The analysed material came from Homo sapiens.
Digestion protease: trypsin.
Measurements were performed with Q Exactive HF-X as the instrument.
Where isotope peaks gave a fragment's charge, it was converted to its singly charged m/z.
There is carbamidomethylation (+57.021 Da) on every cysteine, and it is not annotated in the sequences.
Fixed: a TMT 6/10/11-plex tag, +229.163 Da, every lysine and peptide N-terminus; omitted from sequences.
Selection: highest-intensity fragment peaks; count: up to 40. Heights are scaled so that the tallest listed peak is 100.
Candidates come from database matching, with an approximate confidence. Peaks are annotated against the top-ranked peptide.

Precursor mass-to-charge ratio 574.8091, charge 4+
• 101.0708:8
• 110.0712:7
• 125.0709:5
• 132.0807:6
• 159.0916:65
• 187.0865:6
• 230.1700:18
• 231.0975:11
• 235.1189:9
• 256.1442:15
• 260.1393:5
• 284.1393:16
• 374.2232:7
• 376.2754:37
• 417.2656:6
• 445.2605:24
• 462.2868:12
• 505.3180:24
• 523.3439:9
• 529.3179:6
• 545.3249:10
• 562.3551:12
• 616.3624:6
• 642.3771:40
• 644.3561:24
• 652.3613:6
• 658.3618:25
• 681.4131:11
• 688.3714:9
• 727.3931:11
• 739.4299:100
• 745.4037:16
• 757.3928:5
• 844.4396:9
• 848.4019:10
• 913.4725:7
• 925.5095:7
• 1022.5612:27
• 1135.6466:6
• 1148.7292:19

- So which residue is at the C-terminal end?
  Residue: lysine (K).

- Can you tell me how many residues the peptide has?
  The peptide has 16 residues.

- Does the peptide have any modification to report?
  The answer is no.

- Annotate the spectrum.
  376.2754 y1+; 505.3180 y2+; 642.3771 y3+; 739.4299 y4+; 925.5095 y5+; 1022.5612 y6+; 1135.6466 y7+; 374.2232 b2+; 445.2605 b3+; 644.3561 b5+; 745.4037 b6+; 727.3931 b6-H2O+; 913.4725 b7-H2O+; 417.2656 a3+; 616.3624 a5+; 231.0975 internal TE; 235.1189 internal PH; 256.1442 internal PW-CO; 284.1393 internal PW; 101.0708 Imm-Q; 110.0712 Imm-H; 159.0916 Imm-W; 230.1700 tag ion

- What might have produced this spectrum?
  SGAQATWTELPWPHEK [0.99]

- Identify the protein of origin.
  Hemopexin (HPX, P02790), residues 387 to 402.